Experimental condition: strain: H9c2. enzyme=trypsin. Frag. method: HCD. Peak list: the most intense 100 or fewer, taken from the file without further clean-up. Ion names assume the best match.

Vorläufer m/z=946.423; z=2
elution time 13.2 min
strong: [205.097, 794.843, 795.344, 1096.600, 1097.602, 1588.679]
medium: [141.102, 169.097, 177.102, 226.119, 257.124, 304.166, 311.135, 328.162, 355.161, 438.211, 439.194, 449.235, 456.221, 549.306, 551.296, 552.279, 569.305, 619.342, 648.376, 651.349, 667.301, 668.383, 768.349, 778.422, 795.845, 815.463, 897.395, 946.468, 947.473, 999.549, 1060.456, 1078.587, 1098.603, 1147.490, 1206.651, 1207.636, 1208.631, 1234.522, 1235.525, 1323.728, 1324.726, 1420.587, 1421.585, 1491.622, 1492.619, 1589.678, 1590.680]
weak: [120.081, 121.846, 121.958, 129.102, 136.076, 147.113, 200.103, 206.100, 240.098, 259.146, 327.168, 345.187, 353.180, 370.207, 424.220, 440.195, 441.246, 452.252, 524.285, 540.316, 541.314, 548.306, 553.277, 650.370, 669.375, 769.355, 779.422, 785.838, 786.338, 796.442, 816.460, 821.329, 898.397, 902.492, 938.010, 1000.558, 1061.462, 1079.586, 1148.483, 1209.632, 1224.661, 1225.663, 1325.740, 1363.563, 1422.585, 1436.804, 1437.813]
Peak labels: 120.08 immonium F, 129.10 y(1)-H2O, 136.08 immonium Y, 147.11 y(1), 177.10 a(2), 205.10 b(2), 206.10 b(2) 13C, 226.12 internal PAG, 304.17 b(3), 355.16 internal PAGE, 424.22 y(3), 667.30 y(6), 768.35 y(7), 769.36 y(7) 13C, 785.84 y(15)-H2O^2+, 786.34 y(15)-H2O^2+ 13C, 794.84 y(15)^2+, 795.34 y(15)^2+ 13C, 795.85 y(15)^2+ 13C2, 897.40 y(8), 898.40 y(8) 13C, 1060.46 y(9), 1061.46 y(9) 13C, 1147.49 y(10), 1234.52 y(11), 1235.53 y(11) 13C, 1363.56 y(12), 1420.59 y(13), 1421.59 y(13) 13C, 1422.59 y(13) 13C2, 1491.62 y(14), 1492.62 y(14) 13C, 1588.68 y(15), 1589.68 y(15) 13C, 1590.68 y(15) 13C2
Candidate sequences:
  GFVPAGESSYETGGENYK - almost certain, 99%
Modified residues: none; Molecular formula: C83H118N20O31; Theoretical neutral mass: 1890.8272 Da; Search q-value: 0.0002; Residues the ladder does not order: G1-F2, G13-E15, N16-Y17